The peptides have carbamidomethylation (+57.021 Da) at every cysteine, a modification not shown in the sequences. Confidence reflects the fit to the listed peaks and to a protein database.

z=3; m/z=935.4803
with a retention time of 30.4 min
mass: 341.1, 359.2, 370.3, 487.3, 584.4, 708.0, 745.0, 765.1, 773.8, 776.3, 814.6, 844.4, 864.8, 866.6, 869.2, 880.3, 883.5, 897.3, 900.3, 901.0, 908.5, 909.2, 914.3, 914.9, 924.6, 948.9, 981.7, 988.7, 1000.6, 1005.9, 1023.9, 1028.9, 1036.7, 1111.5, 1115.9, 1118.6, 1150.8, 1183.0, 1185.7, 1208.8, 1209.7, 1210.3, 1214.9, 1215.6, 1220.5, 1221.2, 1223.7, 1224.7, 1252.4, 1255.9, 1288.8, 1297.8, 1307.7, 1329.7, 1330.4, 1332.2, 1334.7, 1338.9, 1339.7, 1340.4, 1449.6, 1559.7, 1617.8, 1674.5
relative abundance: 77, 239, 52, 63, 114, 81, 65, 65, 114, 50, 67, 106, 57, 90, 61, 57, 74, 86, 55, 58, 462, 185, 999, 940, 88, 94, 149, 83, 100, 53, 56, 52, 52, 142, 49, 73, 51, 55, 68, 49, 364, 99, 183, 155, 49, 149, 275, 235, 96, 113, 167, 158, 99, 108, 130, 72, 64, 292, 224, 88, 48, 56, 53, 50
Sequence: KTASPVFIGSAEGGM(ox)GIEELAQKQPDK (0.99)
Molecular formula: C121H198N32O42S; Theoretical neutral mass: 2803.4062 Da; Mass error: +4.6 ppm; Matched intensity: 32%; Bonds covered: 11 of 26; Source protein: Succinate--CoA ligase [ADP-forming] subunit beta, mitochondrial (Tb10.6k15.3250, Q38AM2); Position in protein: 233-259; Species: Trypanosoma brucei; Neutral mass: 2803.419 Da; Order not fixed by the main ion series: T2-A3, S4-V6, F7-I8, G9-S10, A11-G13, G14-M15, G16-I17, E18-L20, A21-K23, P25-K27
Fragment assignments: 341.1 = y3-H2O, 359.2 = y3, 370.3 = b4-H2O, 487.3 = y4, 584.4 = b6, 745.0 = b16-H2O 2+, 773.8 = b23 3+, 814.6 = y7, 844.4 = b8, 883.5 = b9-H2O, 908.5 = y17 2+, 988.7 = b10, 1111.5 = y21 2+, 1150.8 = b23-H2O 2+, 1185.7 = y10, 1214.9 = b24-H2O 2+, 1223.7 = b24 2+, 1252.4 = y24 2+, 1329.7 = b26 2+ or y26-H2O 2+, 1338.9 = y26 2+, 1449.6 = b15, 1559.7 = y14

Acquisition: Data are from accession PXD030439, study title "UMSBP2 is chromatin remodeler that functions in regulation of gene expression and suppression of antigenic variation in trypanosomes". The sample was taken from Trypanosoma brucei. Cell lysate passed over TbUMSBP2 affinity column; high-salt eluates separated by SDS-PAGE, bands excised and trypsin-digested; peptides analysed by LC-MS/MS on LTQ Orbitrap. The peptides result from digestion with trypsin. Data were collected with CID fragmentation on LTQ Orbitrap. Low-resolution MS/MS; allow 0.5 m/z on fragment masses.